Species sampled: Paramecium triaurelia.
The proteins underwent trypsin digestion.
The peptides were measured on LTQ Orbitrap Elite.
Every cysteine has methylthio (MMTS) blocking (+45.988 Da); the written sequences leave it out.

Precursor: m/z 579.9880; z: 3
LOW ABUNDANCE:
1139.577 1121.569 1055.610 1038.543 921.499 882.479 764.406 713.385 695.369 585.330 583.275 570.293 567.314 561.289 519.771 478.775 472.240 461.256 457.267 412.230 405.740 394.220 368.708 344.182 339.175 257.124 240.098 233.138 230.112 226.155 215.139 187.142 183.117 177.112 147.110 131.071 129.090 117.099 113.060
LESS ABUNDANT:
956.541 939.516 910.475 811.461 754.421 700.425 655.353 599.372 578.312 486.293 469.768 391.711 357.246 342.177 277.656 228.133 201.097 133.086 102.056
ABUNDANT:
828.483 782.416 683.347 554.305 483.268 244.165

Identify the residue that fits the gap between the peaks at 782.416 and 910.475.
The match is glutamine (Q): gap 128.059, residue mass 128.059.

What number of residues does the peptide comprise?
Residues: 16.

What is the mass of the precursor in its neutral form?
Computed: 1736.942 Da. Method: (m/z − 1.00728) × 3.

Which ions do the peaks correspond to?
102.056  imm E
187.142  internal-TI-CO
215.139  internal-TI
226.155  y2-H2O
228.133  internal-VQ
230.112  internal-QT
244.165  y2
257.124  internal-QQ
277.656  b6 2+
342.177  b7 2+
344.182  internal-TIE
357.246  y3
391.711  b8 2+
394.220  b4-H2O
405.740  y7-H2O 2+
412.230  b4
457.267  internal-TIEL
469.768  y8-H2O 2+
472.240  internal-QTIE
478.775  y8 2+
483.268  b5
486.293  y4
519.771  b10 2+
554.305  b6
561.289  b11-H2O 2+
570.293  b11 2+
599.372  y5
655.353  y12-NH3 2+
683.347  b7
700.425  y6
754.421  a8
764.406  b8-H2O
782.416  b8
811.461  y7-NH3
828.483  y7
882.479  a9
910.475  b9
939.516  y8-NH3
956.541  y8
1055.610  y9
1121.569  b11-H2O
1139.577  b11

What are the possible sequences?
1) RAPSAAEVQQTIELPK, probability 99%

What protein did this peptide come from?
H-type lectin domain-containing protein (POCTA_138.1.T0940066, A0A8S1WJM2, Paramecium octaurelia), residues 231 to 246 (not unique: other genes encoding it, 2).

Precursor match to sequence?
The expected m/z is 579.9880, making the error 0.0 ppm.